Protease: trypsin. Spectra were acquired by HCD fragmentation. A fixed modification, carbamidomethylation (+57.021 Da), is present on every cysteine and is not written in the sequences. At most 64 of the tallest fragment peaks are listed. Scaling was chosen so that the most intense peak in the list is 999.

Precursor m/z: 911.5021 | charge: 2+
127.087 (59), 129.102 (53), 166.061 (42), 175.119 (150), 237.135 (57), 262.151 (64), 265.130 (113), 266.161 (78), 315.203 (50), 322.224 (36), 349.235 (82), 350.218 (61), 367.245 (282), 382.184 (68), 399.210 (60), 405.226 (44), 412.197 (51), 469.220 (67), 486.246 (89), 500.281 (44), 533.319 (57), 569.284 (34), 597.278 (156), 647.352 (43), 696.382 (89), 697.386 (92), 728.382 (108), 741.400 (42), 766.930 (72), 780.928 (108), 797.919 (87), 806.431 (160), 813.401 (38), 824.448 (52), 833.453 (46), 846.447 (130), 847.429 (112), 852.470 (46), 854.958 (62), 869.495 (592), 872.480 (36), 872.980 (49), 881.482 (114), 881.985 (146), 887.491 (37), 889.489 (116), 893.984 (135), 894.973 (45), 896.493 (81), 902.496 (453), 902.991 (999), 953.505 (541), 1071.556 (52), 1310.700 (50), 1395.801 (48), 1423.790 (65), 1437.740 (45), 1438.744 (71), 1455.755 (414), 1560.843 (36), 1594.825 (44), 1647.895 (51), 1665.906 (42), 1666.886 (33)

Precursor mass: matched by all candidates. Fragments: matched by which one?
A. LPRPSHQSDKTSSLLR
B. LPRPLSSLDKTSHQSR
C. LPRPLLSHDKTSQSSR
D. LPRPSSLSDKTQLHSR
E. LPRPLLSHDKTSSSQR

Pick D, LPRPSSLSDKTQLHSR.

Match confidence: very strong
Identified fragments: 175.119 y1, 262.151 y2, 349.235 b3-H2O, 350.218 b3-NH3, 367.245 b3, 382.184 y3-NH3, 399.210 y3, 533.319 b5-H2O, 728.382 y13++, 741.400 y6, 780.928 b14++, 797.919 y14-NH3++, 806.431 y14++, 824.448 b15++, 846.447 y15-NH3++, 852.470 y7-NH3, 854.958 y15++, 869.495 y7, 902.496 parent-H2O++, 902.991 parent-NH3++, 953.505 b9, 1071.556 y9, 1310.700 b12, 1395.801 a13, 1423.790 b13, 1437.740 y13-H2O, 1438.744 y13-H2O M+1, 1455.755 y13, 1560.843 b14, 1594.825 y14-NH3, 1647.895 b15